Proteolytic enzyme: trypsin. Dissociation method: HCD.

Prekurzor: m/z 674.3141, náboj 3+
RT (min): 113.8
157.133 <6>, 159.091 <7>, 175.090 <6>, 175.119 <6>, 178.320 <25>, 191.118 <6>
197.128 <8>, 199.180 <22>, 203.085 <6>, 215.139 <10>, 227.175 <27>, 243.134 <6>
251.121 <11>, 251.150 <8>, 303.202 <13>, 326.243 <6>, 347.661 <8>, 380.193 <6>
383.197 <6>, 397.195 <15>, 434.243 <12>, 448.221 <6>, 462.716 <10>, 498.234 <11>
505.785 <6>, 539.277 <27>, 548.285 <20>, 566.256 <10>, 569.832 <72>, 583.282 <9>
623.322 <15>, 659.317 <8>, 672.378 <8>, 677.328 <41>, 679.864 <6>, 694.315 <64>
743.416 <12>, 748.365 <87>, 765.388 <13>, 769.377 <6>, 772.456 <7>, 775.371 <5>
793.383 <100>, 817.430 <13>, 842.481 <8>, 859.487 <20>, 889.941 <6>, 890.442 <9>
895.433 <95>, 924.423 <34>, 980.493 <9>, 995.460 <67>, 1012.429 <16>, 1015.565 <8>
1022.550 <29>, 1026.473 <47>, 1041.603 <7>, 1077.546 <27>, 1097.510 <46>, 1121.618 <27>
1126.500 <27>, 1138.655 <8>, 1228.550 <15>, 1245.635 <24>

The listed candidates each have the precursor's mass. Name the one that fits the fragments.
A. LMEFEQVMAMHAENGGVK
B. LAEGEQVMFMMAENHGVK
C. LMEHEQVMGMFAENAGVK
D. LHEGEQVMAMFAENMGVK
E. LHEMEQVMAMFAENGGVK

Option D.

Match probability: 0.99
Peaks accounted for: 175.090: int MA-CO, 203.085: int MA, 251.150: b2, 303.202: y3, 347.661: b6 2+, 380.193: b3, 397.195: b7 2+, 434.243: y4, 448.221: y8 2+, 462.716: b8 2+, 498.234: b9 2+, 548.285: y5, 566.256: b5, 659.317: y6-H2O, 677.328: y6, 694.315: b6, 748.365: y7, 765.388: a7, 775.371: b7-H2O, 793.383: b7, 895.433: y8, 924.423: b8, 995.460: b9, 1026.473: y9, 1097.510: y10, 1126.500: b10, 1228.550: y11